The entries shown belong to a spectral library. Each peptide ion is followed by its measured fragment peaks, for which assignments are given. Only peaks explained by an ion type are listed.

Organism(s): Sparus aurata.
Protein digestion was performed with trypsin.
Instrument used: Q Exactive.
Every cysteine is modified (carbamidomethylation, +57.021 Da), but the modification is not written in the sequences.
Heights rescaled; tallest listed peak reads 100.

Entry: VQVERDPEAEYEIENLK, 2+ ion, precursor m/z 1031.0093
#1 147.112: 37 = y1
#2 200.138: 14 = a2
#3 228.133: 46 = b2
#4 243.133: 14 = int. EI
#5 260.196: 34 = y2
#6 293.111: 15 = int. EY
#7 357.175: 18 = int. QVE
#8 357.211: 15 = y3-NH3
#9 374.237: 43 = y3
#10 503.280: 47 = y4
#11 577.276: 37 = b10^2
#12 612.342: 13 = b5
#13 616.363: 27 = y5
#14 658.807: 20 = b11^2
#15 723.326: 57 = b12^2
#16 727.369: 75 = b6
#17 803.388: 15 = y13^2
#18 844.393: 16 = b14^2
#19 908.469: 16 = y7
#20 953.470: 26 = b8
#21 957.957: 21 = b16^2
#22 1022.002: 23 = p-H2O^2
#23 1022.498: 31 = p-NH3^2
#24 1024.507: 31 = b9
#25 1153.543: 73 = b10
#26 1316.605: 38 = b11
#27 1334.644: 29 = y11
#28 1417.653: 16 = a12
#29 1445.647: 100 = b12
#30 1530.732: 16 = a13
#31 1558.718: 27 = b13
#32 1687.782: 44 = b14
#33 1801.822: 36 = b15
Estimated probability: 0.99

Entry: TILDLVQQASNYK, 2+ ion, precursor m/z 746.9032
#1 129.102: 14 = y1-H2O
#2 136.075: 16 = imm(Y)
#3 147.113: 8 = y1
#4 187.144: 100 = a2
#5 215.139: 44 = b2
#6 229.118: 14 = int. LD
#7 310.175: 9 = y2
#8 342.201: 14 = int. ILD
#9 424.216: 8 = y3
#10 425.239: 13 = b4-H2O
#11 443.249: 19 = b4
#12 511.249: 19 = y4
#13 582.287: 18 = y5
#14 693.318: 8 = y6-NH3
#15 710.345: 16 = y6
#16 821.376: 24 = y7-NH3
#17 838.401: 24 = y7
#18 937.472: 36 = y8
#19 1165.577: 20 = y10
#20 1278.662: 16 = y11
Estimated probability: 0.99

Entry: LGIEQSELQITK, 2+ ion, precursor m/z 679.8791
#1 102.055: 40 = imm(E)
#2 129.102: 40 = y1-H2O
#3 130.086: 25 = y1-NH3
#4 143.118: 70 = a2
#5 147.113: 55 = y1
#6 171.112: 52 = b2
#7 217.082: 29 = int. SE
#8 242.149: 33 = int. LQ
#9 243.133: 24 = int. IE
#10 248.160: 36 = y2
#11 284.196: 45 = b3
#12 353.180: 19 = int. IEQ-H2O
#13 361.244: 41 = y3
#14 371.192: 19 = int. IEQ
#15 472.275: 33 = y4-NH3
#16 489.301: 36 = y4
#17 602.386: 28 = y5
#18 731.427: 23 = y6
#19 818.462: 80 = y7
#20 929.490: 39 = y8-NH3
#21 946.518: 36 = y8
#22 1075.557: 100 = y9
Estimated probability: 0.99

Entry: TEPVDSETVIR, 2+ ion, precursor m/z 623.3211
#1 86.097: 100 = imm(L/I)
#2 102.055: 12 = imm(E)
#3 175.118: 22 = y1
#4 203.102: 31 = a2
#5 231.097: 19 = b2
#6 312.154: 11 = int. PVD
#7 508.273: 39 = y9^2
#8 704.391: 17 = y6
#9 819.417: 56 = y7
#10 918.484: 16 = y8
#11 1015.537: 35 = y9
Estimated probability: 0.99